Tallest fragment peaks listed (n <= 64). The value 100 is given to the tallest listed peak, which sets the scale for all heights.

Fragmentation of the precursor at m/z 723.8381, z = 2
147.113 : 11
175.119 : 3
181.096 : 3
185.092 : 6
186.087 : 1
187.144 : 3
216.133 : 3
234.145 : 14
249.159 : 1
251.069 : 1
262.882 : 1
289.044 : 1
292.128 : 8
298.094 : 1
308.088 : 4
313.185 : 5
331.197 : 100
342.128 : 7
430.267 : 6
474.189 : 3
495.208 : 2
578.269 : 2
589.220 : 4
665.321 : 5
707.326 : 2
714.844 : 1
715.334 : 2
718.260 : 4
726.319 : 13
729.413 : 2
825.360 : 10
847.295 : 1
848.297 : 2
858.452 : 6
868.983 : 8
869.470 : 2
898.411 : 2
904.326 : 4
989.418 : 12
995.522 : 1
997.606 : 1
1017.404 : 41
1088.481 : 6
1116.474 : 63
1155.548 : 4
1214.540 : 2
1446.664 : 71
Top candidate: YQC[Carbamidomethyl]HEEGLVPSK [near certain]
Calculated monoisotopic mass: 1445.6609 Da; Error: +0.5 ppm; Backbone bonds with an ion: 10 of 11; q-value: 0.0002; Organism: Homo sapiens; Observed mass: 1445.662 Da; Order not shown by the fragments: Y1-Q2
Marked peaks: 147.113: y1 | 185.092: PS internal | 216.133: y2-H2O | 234.145: y2 | 292.128: b2 | 298.094: C[Carbamidomethyl]H internal | 313.185: y3-H2O | 331.197: y3 | 430.267: y4 | 578.269: y10(2+) | 589.220: b4 | 714.844: parent-H2O(2+) | 715.334: parent-NH3(2+) | 718.260: b5 | 729.413: y7 | 847.295: b6 | 858.452: y8 | 904.326: b7 | 989.418: a8 | 995.522: y9 | 1017.404: b8 | 1088.481: a9 | 1116.474: b9 | 1155.548: y10 | 1446.664: parent

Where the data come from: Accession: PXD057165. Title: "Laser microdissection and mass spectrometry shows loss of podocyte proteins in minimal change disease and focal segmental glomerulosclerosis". Sample species: Homo sapiens. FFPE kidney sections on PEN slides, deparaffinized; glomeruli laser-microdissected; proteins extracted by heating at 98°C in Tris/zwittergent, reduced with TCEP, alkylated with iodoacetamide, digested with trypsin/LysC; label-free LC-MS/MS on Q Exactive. For digestion, trypsin was used. Spectra were acquired on Q Exactive.